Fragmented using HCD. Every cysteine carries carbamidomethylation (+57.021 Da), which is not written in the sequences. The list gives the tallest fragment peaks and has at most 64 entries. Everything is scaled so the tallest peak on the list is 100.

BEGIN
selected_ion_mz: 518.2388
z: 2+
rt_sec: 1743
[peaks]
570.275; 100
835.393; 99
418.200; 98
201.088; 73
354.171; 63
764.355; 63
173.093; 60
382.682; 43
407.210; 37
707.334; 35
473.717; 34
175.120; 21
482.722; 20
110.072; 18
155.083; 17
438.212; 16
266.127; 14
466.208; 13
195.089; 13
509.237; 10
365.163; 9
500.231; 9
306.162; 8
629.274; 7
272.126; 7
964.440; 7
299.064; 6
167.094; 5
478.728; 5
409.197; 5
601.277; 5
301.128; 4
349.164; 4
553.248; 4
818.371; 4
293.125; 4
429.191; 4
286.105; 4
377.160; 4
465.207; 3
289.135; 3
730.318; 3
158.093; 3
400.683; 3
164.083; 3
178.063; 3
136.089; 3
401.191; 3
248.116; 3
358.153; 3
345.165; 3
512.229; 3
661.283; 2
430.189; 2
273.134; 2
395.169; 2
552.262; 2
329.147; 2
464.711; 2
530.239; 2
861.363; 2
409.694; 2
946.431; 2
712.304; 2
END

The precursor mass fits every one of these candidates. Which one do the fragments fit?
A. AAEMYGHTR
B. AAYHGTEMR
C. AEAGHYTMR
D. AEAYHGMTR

Candidate C, AEAGHYTMR. Matched b and y ions per candidate: 7 for A, 8 for B, 19 for C and 13 for D.

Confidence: near certain, 99%
Interpreted peaks: 110.07 imm(H), 158.09 y1-NH3, 167.09 internal-GH-CO, 173.09 a2, 175.12 y1, 195.09 internal-GH, 201.09 b2, 266.13 internal-AGH, 272.13 b3, 289.14 y2-NH3, 306.16 y2, 329.15 b4, 345.17 y5-H2O++, 354.17 y5++, 358.15 internal-GHY, 382.68 y6++, 395.17 internal-EAGH, 407.21 y3, 409.20 y7-H2O++, 418.20 y7++, 429.19 internal-AGHY, 438.21 a5, 466.21 b5, 473.72 y8-H2O++, 482.72 y8++, 509.24 prec-H2O++, 552.26 y4-H2O, 553.25 y4-NH3, 570.28 y4, 601.28 a6, 629.27 b6, 707.33 y5, 712.30 b7-H2O, 730.32 b7, 764.36 y6, 818.37 y7-NH3, 835.39 y7, 861.36 b8, 946.43 y8-H2O, 964.44 y8